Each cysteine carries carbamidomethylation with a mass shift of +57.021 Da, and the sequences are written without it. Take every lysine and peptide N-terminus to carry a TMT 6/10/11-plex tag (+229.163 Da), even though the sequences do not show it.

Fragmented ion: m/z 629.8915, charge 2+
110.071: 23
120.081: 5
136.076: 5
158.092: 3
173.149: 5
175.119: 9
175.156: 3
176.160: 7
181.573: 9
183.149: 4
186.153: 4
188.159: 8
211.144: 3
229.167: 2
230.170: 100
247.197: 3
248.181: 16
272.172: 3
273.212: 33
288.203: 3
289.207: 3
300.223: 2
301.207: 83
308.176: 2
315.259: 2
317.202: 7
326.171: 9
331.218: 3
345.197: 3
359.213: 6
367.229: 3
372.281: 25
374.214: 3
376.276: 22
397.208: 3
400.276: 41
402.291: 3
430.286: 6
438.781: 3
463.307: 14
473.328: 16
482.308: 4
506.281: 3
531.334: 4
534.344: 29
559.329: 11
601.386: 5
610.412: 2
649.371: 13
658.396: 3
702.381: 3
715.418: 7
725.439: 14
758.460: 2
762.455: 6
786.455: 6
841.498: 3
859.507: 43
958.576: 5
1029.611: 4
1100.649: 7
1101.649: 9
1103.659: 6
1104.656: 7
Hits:
  AVPLN[Deamidated]ASK (very strong, 99%)
Elemental formula: C51[13C]8H101N11[15N]2O16; Calculated mass: 1257.7698 Da; Error: -1.1 ppm; Share of listed intensity explained: 64%; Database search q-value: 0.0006; From protein: Vesicle-associated membrane protein-associated protein A (Vapa, Q9WV55); Protein's organism: Mus musculus
Fragment ions:
376.28	y1+
463.31	y2+
534.34	y3+
649.37	y4+
762.46	y5+
859.51	y6+
958.58	y7+
301.21	b1+
400.28	b2+
610.41	b4+
725.44	b5+
841.50	y6-H2O+
273.21	a1+
372.28	a2+
183.15	internal PL-CO
211.14	internal PL
326.17	internal PLN[Deamidated]
397.21	internal PLN[Deamidated]A
230.17	intact tag

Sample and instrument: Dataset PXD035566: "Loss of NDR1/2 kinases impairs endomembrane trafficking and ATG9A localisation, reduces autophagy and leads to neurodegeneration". organism=Mus musculus. The sample: strain: C57BL/6J background; material: hippocampus; time: postnatal day 20; extract: total proteome (phospho-enrichment flow-through), high-pH reversed-phase fraction; tmt mix: 5 control and 5 Ndr1/2 double knockout hippocampi; fraction: high-pH fraction 4. The digesting enzyme was trypsin. MS instrument: Orbitrap Eclipse | fragmentation: HCD.